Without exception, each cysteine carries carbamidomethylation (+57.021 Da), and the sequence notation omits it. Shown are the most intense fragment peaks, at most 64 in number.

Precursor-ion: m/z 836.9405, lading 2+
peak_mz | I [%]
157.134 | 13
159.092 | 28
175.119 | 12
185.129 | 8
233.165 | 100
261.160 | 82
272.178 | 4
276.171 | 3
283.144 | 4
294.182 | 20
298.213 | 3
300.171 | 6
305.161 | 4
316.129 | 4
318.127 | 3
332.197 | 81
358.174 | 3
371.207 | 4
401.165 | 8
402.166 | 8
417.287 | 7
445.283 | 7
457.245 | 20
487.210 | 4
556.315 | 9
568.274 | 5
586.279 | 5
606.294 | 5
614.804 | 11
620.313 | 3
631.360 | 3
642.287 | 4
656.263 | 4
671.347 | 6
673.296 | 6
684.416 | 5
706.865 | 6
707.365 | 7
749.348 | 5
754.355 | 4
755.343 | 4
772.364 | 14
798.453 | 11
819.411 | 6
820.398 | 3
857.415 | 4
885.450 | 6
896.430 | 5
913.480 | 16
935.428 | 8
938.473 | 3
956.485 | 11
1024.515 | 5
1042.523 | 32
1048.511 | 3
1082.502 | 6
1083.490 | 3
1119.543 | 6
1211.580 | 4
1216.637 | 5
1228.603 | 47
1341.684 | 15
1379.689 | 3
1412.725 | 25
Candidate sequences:
1. FIALWEN[+0.9840]NKVYFK (prob. 0.95)
Modifications: deamidation on N7 | Mass error: +0.2 ppm | Order not fixed by the main ion series: F1-I2, F12-K13
Labelled peaks: a2 (233.165) | b2 (261.160) | b3 (332.197) | y9 (1228.603) | y8 (1042.523) | imm(W) (159.092) | y11 (1412.725) | y3 (457.245) | y2 (294.182) | y7 (913.480) | y10 (1341.684) | int(IA-CO) (157.134) | y9++ (614.804) | y6 (798.453) | y4 (556.315) | int(IA) (185.129) | y11++ M+1 (707.365) | a4 (417.287) | b4 (445.283) | int(LW) (300.171) | y10++ (671.347) | y11++ (706.865) | b10 (1216.637) | y5 (684.416) | y9-NH3++ (606.294) | y8-H2O (1024.515) | y9-NH3 (1211.580) | b7-H2O (857.415) | int(WE) (316.129) | int(ALW) (371.207) | int(LW-CO) (272.178) | int(IAL) (298.213) | b5 (631.360) | y2-H2O (276.171) | int(N[+0.9840]NK) (358.174)

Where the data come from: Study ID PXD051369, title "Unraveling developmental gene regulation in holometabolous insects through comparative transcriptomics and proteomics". Sample: Bombyx mori. Conditions of this sample: material: whole animal; time: egg, freshly laid (white); stage: egg. Cleaved with trypsin. Data were collected with HCD fragmentation on Orbitrap Exploris 480.